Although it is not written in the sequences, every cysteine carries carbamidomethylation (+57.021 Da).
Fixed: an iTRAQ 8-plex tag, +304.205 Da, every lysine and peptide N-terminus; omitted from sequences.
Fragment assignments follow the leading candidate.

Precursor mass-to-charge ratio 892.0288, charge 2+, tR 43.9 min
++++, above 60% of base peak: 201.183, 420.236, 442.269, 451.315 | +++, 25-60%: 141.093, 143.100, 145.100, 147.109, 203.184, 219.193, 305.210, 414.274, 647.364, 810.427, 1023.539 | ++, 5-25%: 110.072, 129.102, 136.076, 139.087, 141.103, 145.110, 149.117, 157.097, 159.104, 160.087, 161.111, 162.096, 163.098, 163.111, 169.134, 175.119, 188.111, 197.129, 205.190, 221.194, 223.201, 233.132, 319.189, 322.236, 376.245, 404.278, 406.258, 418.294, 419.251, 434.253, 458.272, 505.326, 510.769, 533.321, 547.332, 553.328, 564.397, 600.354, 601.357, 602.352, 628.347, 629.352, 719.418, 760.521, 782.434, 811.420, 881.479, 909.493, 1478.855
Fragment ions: b(1) 420.236 | y(1) 451.315 | b(3) 647.364 | b(4) 810.427 | intact tag 305.210 | b(6) 1023.539 | y(2) 564.397 | a(4) 782.434 | y(4) 760.521 | b(5) 909.493 | b(2) 533.321 | b(3)-H2O 629.352 | imm. Y 136.076 | a(2) 505.326
Leading candidate: DINYVNPVIK
Confidence in the match: 0.99
Modified residues: only the fixed ones | Chemical formula: C68[13C]14H135N19[15N]2O22 | Theoretical neutral mass: 1782.0501 Da | Error: -3.9 ppm | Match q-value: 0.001 | Protein: Complement C5 (C5, P01031) | Residues: 1263-1272 | Species: Homo sapiens | Order not shown by the fragments: P7-V8

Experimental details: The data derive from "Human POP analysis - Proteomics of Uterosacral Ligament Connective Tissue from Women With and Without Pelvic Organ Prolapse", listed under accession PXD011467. Organism: Homo sapiens. The sample: material: uterosacral ligament connective tissue. Protease: trypsin. The mass spectrometer was Q Exactive.